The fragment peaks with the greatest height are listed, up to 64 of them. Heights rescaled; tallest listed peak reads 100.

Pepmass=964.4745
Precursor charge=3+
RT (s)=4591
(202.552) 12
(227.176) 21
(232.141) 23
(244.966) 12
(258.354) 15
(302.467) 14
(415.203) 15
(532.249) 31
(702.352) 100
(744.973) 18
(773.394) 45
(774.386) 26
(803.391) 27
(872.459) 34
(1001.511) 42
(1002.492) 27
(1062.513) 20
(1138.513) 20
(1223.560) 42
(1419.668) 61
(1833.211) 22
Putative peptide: IPSYNELFSGDPVWATLEVAGLGQDGR (prob. 90%)
Modifications: none
Elemental formula: C130H195N33O42
Monoisotopic mass: 2890.4137 Da
Mass error: -4.2 ppm
Bonds covered: 8 of 26
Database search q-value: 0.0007
Protein: Formate acetyltransferase (pflB, E6MHQ6)
Fragment ions:
232.141  y(2)
532.249  y(5)
702.352  y(7)
773.394  y(8)
872.459  y(9)
1001.511  y(10)
1223.560  b(11)
1419.668  b(13)

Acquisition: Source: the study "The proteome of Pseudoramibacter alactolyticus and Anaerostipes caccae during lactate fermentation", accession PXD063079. Organisms in this study: Anaerostipes caccae and Pseudoramibacter alactolyticus. Recorded for this sample: material: cells; time: mid-exponential phase. The proteins had been digested by trypsin. The mass spectrometer used was Q Exactive, with HCD as the fragmentation method.